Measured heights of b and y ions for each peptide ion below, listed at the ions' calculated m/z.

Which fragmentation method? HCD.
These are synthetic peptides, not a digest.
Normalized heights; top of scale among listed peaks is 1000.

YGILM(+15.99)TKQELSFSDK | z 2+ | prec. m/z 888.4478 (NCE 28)
147.113 : 304 [y1]
221.092 : 106 [b2]
262.140 : 330 [y2]
334.176 : 740 [b3]
349.172 : 608 [y3]
447.260 : 97 [b4]
496.240 : 286 [y4]
583.272 : 529 [y5]
594.296 : 105 [b5]
665.321 : 325 [y11^2+]
696.356 : 268 [y6]
721.863 : 1000 [y12^2+]
778.405 : 314 [y13^2+]
806.916 : 283 [y14^2+]
815.395 : 165 [b14^2+]
823.438 : 207 [b7]
825.399 : 318 [y7]
951.497 : 86 [b8]
953.457 : 448 [y8]
1080.539 : 108 [b9]
1081.552 : 413 [y9]
1182.600 : 630 [y10]
1193.623 : 234 [b10]
1280.656 : 82 [b11]
1329.635 : 331 [y11]
1442.720 : 109 [y12]

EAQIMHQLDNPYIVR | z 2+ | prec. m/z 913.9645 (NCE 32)
175.119 : 338 [y1]
201.087 : 51 [b2]
274.187 : 162 [y2]
329.146 : 979 [b3]
387.271 : 81 [y3]
442.230 : 407 [b4]
573.270 : 130 [b5]
590.774 : 27 [b10^2+]
627.833 : 485 [y10^2+]
647.388 : 408 [y5]
693.353 : 132 [y11^2+]
710.329 : 204 [b6]
749.895 : 51 [y12^2+]
761.430 : 1000 [y6]
813.925 : 59 [y13^2+]
838.388 : 169 [b7]
849.443 : 62 [y14^2+]
876.457 : 416 [y7]
951.472 : 69 [b8]
989.541 : 692 [y8]
1066.499 : 132 [b9]
1117.600 : 911 [y9]
1180.542 : 112 [b10]
1254.659 : 972 [y10]
1385.699 : 630 [y11]
1440.658 : 29 [b12]
1498.783 : 125 [y12]
1553.742 : 21 [b13]

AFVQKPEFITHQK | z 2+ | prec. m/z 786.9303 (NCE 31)
147.113 : 17 [y1]
219.113 : 464 [b2]
275.171 : 76 [y2]
318.181 : 220 [b3]
412.230 : 122 [y3]
446.240 : 72 [b4]
500.267 : 21 [y8^2+]
513.278 : 139 [y4]
564.314 : 63 [y9^2+]
574.335 : 27 [b5]
626.362 : 41 [y5]
628.343 : 33 [y10^2+]
649.848 : 24 [b11^2+]
671.388 : 13 [b6]
677.878 : 72 [y11^2+]
713.878 : 57 [b12^2+]
751.412 : 31 [y12^2+]
773.430 : 57 [y6]
800.430 : 18 [b7]
902.473 : 20 [y7]
947.499 : 18 [b8]
999.526 : 1000 [y8]
1060.583 : 26 [b9]
1127.621 : 200 [y9]
1161.630 : 43 [b10]
1255.679 : 63 [y10]
1298.689 : 50 [b11]
1354.748 : 34 [y11]

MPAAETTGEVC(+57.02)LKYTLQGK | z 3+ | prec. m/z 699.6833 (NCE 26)
147.113 : 50 [y1]
204.134 : 139 [y2]
229.101 : 156 [b2]
300.138 : 348 [b3]
332.193 : 70 [y3]
371.175 : 145 [b4]
419.245 : 28 [y7^2+]
445.277 : 46 [y4]
500.217 : 143 [b5]
546.325 : 64 [y5]
555.802 : 85 [y9^2+]
601.265 : 20 [b6]
605.337 : 160 [y10^2+]
698.369 : 189 [y12^2+]
702.313 : 20 [b7]
709.388 : 164 [y6]
748.893 : 295 [y13^2+]
776.363 : 16 [b14^2+]
799.416 : 625 [y14^2+]
826.887 : 29 [b15^2+]
837.483 : 111 [y7]
863.938 : 568 [y15^2+]
888.377 : 107 [b9]
899.456 : 750 [y16^2+]
934.975 : 1000 [y17^2+]
950.567 : 31 [y8]
983.501 : 858 [y18^2+]
987.445 : 57 [b10]
1110.598 : 104 [y9]
1209.666 : 53 [y10]
1395.730 : 25 [y12]

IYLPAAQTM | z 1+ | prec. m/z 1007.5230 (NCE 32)
150.058 : 101 [y1]
251.106 : 137 [y2]
277.155 : 596 [b2]
379.165 : 113 [y3]
390.239 : 89 [b3]
450.202 : 42 [y4]
487.292 : 35 [b4]
521.239 : 20 [y5]
558.329 : 39 [b5]
618.292 : 1000 [y6]
629.366 : 106 [b6]
731.376 : 163 [y7]
757.424 : 31 [b7]
858.472 : 13 [b8]

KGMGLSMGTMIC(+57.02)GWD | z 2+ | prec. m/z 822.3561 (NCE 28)
134.045 : 41 [y1]
320.124 : 429 [y2]
377.146 : 224 [y3]
487.270 : 243 [b5]
497.730 : 52 [b10^2+]
537.176 : 656 [y4]
554.272 : 59 [b11^2+]
574.302 : 95 [b6]
634.287 : 78 [b12^2+]
650.260 : 75 [y5]
662.798 : 99 [b13^2+]
705.342 : 219 [b7]
755.837 : 175 [b14^2+]
762.364 : 89 [b8]
781.301 : 49 [y6]
863.411 : 194 [b9]
994.452 : 466 [b10]
1107.536 : 1000 [b11]
1267.567 : 365 [b12]
1324.588 : 526 [b13]

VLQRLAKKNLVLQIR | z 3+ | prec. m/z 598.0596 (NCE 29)
175.119 : 481 [y1]
213.160 : 130 [b2]
288.203 : 144 [y2]
416.262 : 152 [y3]
469.319 : 1000 [b8^2+]
492.322 : 438 [y8^2+]
526.340 : 583 [b9^2+]
529.346 : 943 [y4]
582.882 : 779 [b10^2+]
610.404 : 86 [b5]
628.414 : 1000 [y5]
632.417 : 662 [b11^2+]
681.441 : 223 [b6]
688.959 : 155 [b12^2+]
741.498 : 533 [y6]
752.988 : 143 [b13^2+]
790.510 : 316 [y13^2+]
809.530 : 804 [b14^2+]
809.536 : 804 [b7]
847.052 : 119 [y14^2+]
855.541 : 917 [y7]
937.631 : 87 [b8]
983.636 : 82 [y8]

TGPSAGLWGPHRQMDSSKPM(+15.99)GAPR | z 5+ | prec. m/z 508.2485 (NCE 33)
159.076 : 740 [b2]
175.119 : 163 [y1]
256.129 : 87 [b3]
272.172 : 171 [y2]
322.663 : 161 [y6^2+]
400.230 : 650 [y4]
473.742 : 84 [y9^2+]
492.906 : 113 [y13^3+]
492.910 : 113 [b14^3+]
531.262 : 388 [b11^2+]
538.593 : 116 [y14^3+]
570.944 : 524 [y15^3+]
589.951 : 1000 [y16^3+]
644.318 : 371 [y6]
651.977 : 856 [y17^3+]
689.672 : 139 [y18^3+]
708.679 : 380 [y19^3+]
732.342 : 238 [b21^3+]
732.358 : 238 [y20^3+]
761.369 : 431 [y21^3+]
884.422 : 229 [y16^2+]

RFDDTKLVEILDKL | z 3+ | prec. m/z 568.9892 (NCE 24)
132.102 : 97 [y1]
260.197 : 139 [y2]
375.224 : 104 [y3]
382.190 : 77 [b6^2+]
415.255 : 21 [y7^2+]
419.204 : 53 [b3]
438.732 : 255 [b7^2+]
471.797 : 49 [y8^2+]
488.267 : 225 [b8^2+]
534.231 : 735 [b4]
535.845 : 25 [y9^2+]
552.788 : 171 [b9^2+]
586.368 : 1000 [y10^2+]
601.392 : 164 [y5]
609.330 : 257 [b10^2+]
635.278 : 175 [b5]
643.882 : 68 [y11^2+]
665.872 : 178 [b11^2+]
723.385 : 587 [b12^2+]
730.435 : 262 [y6]
763.373 : 172 [b6]
774.930 : 19 [y13^2+]
787.433 : 245 [b13^2+]
829.503 : 242 [y7]
876.457 : 32 [b7]
942.587 : 177 [y8]
975.526 : 14 [b8]

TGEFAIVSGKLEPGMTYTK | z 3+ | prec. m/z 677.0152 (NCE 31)
147.113 : 593 [y1]
159.076 : 558 [b2]
248.160 : 211 [y2]
288.119 : 583 [b3]
399.197 : 263 [y7^2+]
411.224 : 92 [y3]
506.225 : 169 [b5]
512.271 : 128 [y4]
584.308 : 139 [y10^2+]
612.818 : 138 [y11^2+]
656.334 : 517 [y12^2+]
705.869 : 482 [y13^2+]
759.387 : 81 [b15^2+]
762.411 : 491 [y14^2+]
797.386 : 1000 [y7]
797.929 : 403 [y15^2+]
805.409 : 103 [b8]
871.463 : 369 [y16^2+]
935.985 : 169 [y17^2+]
941.966 : 89 [b18^2+]
964.495 : 117 [y18^2+]
1039.513 : 249 [y9]
1311.661 : 194 [y12]
1410.730 : 97 [y13]

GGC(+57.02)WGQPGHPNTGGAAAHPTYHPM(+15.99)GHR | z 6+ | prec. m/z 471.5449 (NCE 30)
115.050 : 106 [b2]
175.119 : 248 [y1]
275.081 : 503 [b3]
307.147 : 694 [y5^2+]
312.178 : 20 [y2]
369.199 : 162 [y3]
375.677 : 68 [y6^2+]
416.861 : 118 [y10^3+]
440.540 : 37 [y11^3+]
457.208 : 41 [y7^2+]
461.160 : 145 [b4]
464.219 : 36 [y12^3+]
487.898 : 37 [y13^3+]
506.905 : 75 [y14^3+]
507.732 : 89 [y8^2+]
516.235 : 75 [y4]
518.182 : 280 [b5]
525.913 : 81 [y15^3+]
556.259 : 1000 [y9^2+]
613.287 : 446 [y5]
624.788 : 206 [y10^2+]
629.960 : 345 [y18^3+]
660.307 : 36 [y11^2+]
695.825 : 77 [y12^2+]
750.346 : 103 [y6]
759.855 : 32 [y14^2+]
788.365 : 169 [y15^2+]
838.889 : 145 [y16^2+]
895.911 : 102 [y17^2+]
913.410 : 34 [y7]
1014.457 : 29 [y8]
1111.510 : 124 [y9]

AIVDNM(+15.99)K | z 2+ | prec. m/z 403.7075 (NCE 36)
147.113 : 946 [y1]
185.128 : 174 [b2]
622.286 : 1000 [y5]
735.371 : 245 [y6]

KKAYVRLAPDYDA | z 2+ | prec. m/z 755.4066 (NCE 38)
205.082 : 190 [y2]
257.197 : 117 [b2]
328.234 : 91 [b3]
368.145 : 69 [y3]
571.838 : 127 [b10^2+]
580.225 : 245 [y5]
710.883 : 106 [b12^2+]
746.467 : 98 [b6]
859.551 : 81 [b7]
920.447 : 161 [y8]
930.588 : 236 [b8]
1019.516 : 188 [y9]
1142.668 : 347 [b10]
1182.579 : 398 [y10]
1253.616 : 1000 [y11]
1381.711 : 270 [y12]

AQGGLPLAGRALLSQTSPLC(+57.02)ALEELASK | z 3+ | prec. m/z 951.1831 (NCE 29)
147.113 : 21 [y1]
200.103 : 205 [b2]
234.145 : 47 [y2]
257.124 : 48 [b3]
305.182 : 72 [y3]
314.146 : 110 [b4]
418.266 : 58 [y4]
427.230 : 229 [b5]
496.785 : 14 [b11^2+]
547.309 : 44 [y5]
553.327 : 21 [b12^2+]
609.870 : 22 [b13^2+]
615.824 : 240 [y11^2+]
637.367 : 26 [b7]
653.385 : 22 [b14^2+]
659.340 : 91 [y12^2+]
676.351 : 64 [y6]
708.404 : 40 [b8]
717.415 : 38 [b15^2+]
767.939 : 68 [b16^2+]
773.893 : 20 [y14^2+]
789.435 : 48 [y7]
811.455 : 42 [b17^2+]
860.472 : 67 [y8]
921.526 : 21 [b10]
930.493 : 37 [y17^2+]
1020.503 : 107 [y9]
1072.573 : 76 [y20^2+]
1088.599 : 22 [b22^2+]
1105.648 : 43 [b12]
1108.091 : 54 [y21^2+]
1133.587 : 39 [y10]
1164.633 : 42 [y22^2+]
1213.160 : 1000 [y23^2+]
1217.642 : 27 [b24^2+]
1218.732 : 79 [b13]
1230.640 : 357 [y11]
1269.702 : 32 [y24^2+]
1298.212 : 45 [y25^2+]
1317.672 : 166 [y12]
1326.723 : 255 [y26^2+]
1418.720 : 92 [y13]
1433.822 : 31 [b15]
1621.902 : 37 [b17]
1633.810 : 26 [y15]